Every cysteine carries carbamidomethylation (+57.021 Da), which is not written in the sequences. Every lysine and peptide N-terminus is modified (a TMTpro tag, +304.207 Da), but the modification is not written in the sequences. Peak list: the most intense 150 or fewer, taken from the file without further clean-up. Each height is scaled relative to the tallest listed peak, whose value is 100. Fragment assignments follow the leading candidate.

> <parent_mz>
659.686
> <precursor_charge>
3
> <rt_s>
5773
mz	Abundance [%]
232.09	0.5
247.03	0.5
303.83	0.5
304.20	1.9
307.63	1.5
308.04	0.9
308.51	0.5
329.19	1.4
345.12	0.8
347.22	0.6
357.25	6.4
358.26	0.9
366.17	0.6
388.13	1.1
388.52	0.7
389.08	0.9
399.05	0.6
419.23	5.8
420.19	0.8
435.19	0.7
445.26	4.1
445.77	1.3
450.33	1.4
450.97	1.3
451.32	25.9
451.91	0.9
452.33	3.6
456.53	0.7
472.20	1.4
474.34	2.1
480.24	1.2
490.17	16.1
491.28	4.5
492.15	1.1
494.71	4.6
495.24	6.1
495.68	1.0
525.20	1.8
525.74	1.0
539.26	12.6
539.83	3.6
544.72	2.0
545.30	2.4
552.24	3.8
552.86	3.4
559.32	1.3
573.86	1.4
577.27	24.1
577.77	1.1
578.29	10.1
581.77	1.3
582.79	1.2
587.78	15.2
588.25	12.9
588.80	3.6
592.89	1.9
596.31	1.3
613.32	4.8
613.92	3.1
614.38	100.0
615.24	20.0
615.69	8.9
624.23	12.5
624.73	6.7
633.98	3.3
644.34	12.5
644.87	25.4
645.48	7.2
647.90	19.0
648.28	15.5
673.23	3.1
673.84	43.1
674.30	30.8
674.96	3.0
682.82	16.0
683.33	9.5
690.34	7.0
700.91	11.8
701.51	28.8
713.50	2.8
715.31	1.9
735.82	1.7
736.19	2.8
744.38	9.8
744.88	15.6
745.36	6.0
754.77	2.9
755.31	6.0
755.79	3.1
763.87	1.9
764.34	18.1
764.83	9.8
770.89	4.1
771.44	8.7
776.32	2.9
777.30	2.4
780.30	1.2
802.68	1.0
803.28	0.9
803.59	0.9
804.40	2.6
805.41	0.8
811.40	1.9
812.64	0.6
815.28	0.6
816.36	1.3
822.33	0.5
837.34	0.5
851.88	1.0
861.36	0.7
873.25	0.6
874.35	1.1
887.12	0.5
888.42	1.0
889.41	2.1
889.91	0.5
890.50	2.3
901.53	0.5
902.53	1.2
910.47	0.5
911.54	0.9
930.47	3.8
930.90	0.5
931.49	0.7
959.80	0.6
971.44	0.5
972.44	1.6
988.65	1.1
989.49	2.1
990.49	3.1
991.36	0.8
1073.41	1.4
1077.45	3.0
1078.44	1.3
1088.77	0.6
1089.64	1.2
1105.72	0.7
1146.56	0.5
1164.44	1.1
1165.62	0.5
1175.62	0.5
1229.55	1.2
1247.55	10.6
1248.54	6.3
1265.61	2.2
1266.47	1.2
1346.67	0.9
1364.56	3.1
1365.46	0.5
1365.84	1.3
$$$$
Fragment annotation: 577.27 (y5), 490.17 (y4), 744.88 (b12++), 587.78 (b9++), 644.34 (b10++), 700.91 (b11++), 690.34 (y6), 495.24 (y9++), 419.23 (y3), 673.23 (y6-NH3), 776.32 (b5), 889.41 (b6), 989.49 (y9), 544.72 (y10++), 420.19 (y3 13C)
Best hit: GEDVALVDALLSADER
Match confidence: 90%
Modifications: only the fixed ones | Calculated mass: 1976.0387 Da | Intensity explained: 16% | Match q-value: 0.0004 | Species: Streptomyces formicae | Neutral mass: 1976.036 Da | Order not fixed by the main ion series: G1-A5, D8-A9, D14-R16

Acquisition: The analysed material came from Streptomyces formicae. Experimental condition: material: whole-cell biomass; medium: SFM agar; time: 5 days growth. The proteins were cleaved with trypsin. Acquired on Orbitrap Eclipse with CID. Fragment masses are of low resolution, good to about 0.5 m/z.